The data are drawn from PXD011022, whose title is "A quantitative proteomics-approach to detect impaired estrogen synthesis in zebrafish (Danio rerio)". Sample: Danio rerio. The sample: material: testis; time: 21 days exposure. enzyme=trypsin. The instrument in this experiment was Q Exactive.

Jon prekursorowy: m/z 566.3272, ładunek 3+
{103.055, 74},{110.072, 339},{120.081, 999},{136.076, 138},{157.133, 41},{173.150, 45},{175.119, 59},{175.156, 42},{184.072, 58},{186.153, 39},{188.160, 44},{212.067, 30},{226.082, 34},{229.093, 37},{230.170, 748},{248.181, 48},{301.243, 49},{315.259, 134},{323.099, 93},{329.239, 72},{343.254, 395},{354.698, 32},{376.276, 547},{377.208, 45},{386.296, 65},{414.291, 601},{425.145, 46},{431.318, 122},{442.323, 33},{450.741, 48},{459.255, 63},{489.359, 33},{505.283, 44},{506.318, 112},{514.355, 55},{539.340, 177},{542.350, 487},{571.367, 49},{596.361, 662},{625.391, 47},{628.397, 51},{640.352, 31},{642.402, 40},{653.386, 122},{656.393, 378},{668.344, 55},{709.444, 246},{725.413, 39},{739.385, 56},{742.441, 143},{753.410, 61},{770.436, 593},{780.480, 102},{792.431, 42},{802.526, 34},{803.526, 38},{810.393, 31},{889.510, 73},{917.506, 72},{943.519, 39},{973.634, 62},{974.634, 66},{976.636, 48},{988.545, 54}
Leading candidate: (+229.16)-LAQNNFALGYK(+229.16) (0.99)
Chemical formula: C73[13C]8H127N17[15N]2O20 | Theoretical neutral mass: 1695.9714 Da | Share of listed intensity explained: 74% | Bonds covered: 10 of 10 | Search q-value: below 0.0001 | Source protein: Non-selective voltage-gated ion channel VDAC3 (vdac3, B0R197) | Neutral mass: 1695.960 Da | Stretches of unproven order: none
Assigned peaks:
120.081	imm F
136.076	imm Y
229.093	int NN
230.170	whole tag
315.259	a1
343.254	b1
376.276	y1
386.296	a2
414.291	b2
514.355	a3
539.340	y2
542.350	b3
596.361	y3
628.397	a4
656.393	b4
709.444	y4
742.441	a5
753.410	b5-NH3
770.436	b5
780.480	y5
889.510	a6
917.506	b6
988.545	b7